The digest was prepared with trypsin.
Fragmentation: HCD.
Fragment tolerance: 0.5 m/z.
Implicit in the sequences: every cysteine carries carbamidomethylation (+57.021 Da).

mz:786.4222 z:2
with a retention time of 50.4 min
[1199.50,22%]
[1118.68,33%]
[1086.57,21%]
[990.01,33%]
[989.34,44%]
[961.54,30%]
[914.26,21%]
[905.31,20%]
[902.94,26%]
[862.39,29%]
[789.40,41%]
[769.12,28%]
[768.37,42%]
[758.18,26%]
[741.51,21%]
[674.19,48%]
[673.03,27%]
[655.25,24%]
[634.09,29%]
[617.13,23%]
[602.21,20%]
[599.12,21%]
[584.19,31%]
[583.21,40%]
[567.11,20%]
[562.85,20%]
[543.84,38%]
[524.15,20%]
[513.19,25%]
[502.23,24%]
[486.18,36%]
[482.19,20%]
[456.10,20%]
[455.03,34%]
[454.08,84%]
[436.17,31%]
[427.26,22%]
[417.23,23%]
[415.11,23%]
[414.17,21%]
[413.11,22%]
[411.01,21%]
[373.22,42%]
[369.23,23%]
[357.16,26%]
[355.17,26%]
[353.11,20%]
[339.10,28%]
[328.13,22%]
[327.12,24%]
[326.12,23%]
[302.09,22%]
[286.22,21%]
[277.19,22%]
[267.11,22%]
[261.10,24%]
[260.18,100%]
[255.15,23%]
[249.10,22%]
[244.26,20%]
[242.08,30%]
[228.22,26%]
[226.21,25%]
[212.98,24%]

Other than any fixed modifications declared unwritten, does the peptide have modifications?
Yes, specifically cyclisation to pyroglutamate on the N-terminus.

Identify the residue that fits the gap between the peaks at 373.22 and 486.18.
The two peaks differ by 112.96; this matches leucine or isoleucine (L/I), residue mass 113.08.

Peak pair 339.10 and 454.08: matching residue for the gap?
They sit 114.98 apart, and that matches aspartate (D) (residue mass 115.03).

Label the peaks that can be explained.
m/z 242.08: y2-H2O
m/z 260.18: y2
m/z 339.10: b3
m/z 355.17: y3-H2O
m/z 373.22: y3
m/z 436.17: b4-H2O
m/z 454.08: b4
m/z 455.03: b4 iso1
m/z 486.18: y4
m/z 543.84: b10²⁺
m/z 583.21: b5
m/z 617.13: y5 or y11²⁺
m/z 674.19: y6
m/z 789.40: y7
m/z 989.34: y9
m/z 1086.57: b10
m/z 1118.68: y10
m/z 1199.50: b11

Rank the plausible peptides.
1. [Gln->pyro-Glu]-QVKDESLDGMLIIK (0.99)

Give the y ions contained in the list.
y2, y3, y4, y6, y7, y9 and y10.

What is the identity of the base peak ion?
It is y2 at m/z 260.18: the last 2 residues (IK), charge 1+.